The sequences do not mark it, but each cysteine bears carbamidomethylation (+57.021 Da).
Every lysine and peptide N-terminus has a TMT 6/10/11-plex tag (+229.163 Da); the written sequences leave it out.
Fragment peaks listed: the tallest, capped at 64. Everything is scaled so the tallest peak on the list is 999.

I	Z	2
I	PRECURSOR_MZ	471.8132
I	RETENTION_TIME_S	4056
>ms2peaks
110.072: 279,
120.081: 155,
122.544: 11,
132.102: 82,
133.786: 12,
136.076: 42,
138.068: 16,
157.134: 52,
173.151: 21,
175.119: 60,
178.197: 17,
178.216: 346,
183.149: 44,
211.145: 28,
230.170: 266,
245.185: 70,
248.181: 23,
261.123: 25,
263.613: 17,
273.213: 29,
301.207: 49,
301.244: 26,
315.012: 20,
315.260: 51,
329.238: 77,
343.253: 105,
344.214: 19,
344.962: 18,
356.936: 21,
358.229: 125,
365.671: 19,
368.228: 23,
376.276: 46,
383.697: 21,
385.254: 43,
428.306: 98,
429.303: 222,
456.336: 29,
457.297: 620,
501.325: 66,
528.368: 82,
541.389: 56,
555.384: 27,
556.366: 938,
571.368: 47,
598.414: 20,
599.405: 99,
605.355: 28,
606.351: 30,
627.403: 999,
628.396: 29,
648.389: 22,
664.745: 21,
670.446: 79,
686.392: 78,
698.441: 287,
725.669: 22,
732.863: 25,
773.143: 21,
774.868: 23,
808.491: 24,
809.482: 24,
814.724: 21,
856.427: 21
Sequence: AGVVAALL (99%)
Chemical formula: C41[13C]4H80N9[15N]O11; Calculated mass: 941.6113 Da; Mass error: +0.6 ppm; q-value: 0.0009; Protein match: Long-chain fatty acid transport protein 1 (Slc27a1, Q60714); Position in protein: 151-158; Taxon: Mus musculus; Termini: one end was not made by the enzyme; Order not shown by the fragments: none
Fragment annotation:
132.102: y1
230.170: tag ion
245.185: y2
273.213: a1
301.207: b1
358.229: b2
429.303: a3
457.297: b3
528.368: a4
556.366: b4
599.405: a5
627.403: b5
670.446: a6
698.441: b6

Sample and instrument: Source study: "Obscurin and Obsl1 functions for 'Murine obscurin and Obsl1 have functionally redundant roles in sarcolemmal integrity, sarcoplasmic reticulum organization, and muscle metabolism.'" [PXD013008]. Species sampled: Mus musculus. Experimental condition: run type: fraction series; material: soleus muscle. Enzymatic digestion was performed using trypsin. Instrument = LTQ Orbitrap Elite; fragmentation = HCD.